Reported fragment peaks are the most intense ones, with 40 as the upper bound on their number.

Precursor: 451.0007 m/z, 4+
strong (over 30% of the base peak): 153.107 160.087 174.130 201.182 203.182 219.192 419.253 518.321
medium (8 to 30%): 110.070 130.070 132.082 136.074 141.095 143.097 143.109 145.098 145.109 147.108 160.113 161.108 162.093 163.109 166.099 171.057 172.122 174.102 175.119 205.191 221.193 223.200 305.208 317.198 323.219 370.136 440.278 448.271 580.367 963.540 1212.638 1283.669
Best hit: (itraq8)-NVALDRDMMK(itraq8), 90%
Theoretical neutral mass: 1799.9847 Da
Mass error: -6.1 ppm
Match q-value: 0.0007
Protein's organism: Mus musculus
Precursor neutral mass: 1799.974 Da
Peak assignments:
| m/z | ion |
|---|---|
| 419.253 | b1 |
| 518.321 | b2 |
| 1212.638 | y7 |
| 1283.669 | y8 |

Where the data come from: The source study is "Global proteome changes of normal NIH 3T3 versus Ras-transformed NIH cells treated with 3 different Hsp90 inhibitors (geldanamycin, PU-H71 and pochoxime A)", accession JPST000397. organism=Mus musculus. Proteolysis was carried out with trypsin. Acquisition instrument: TripleTOF 5600.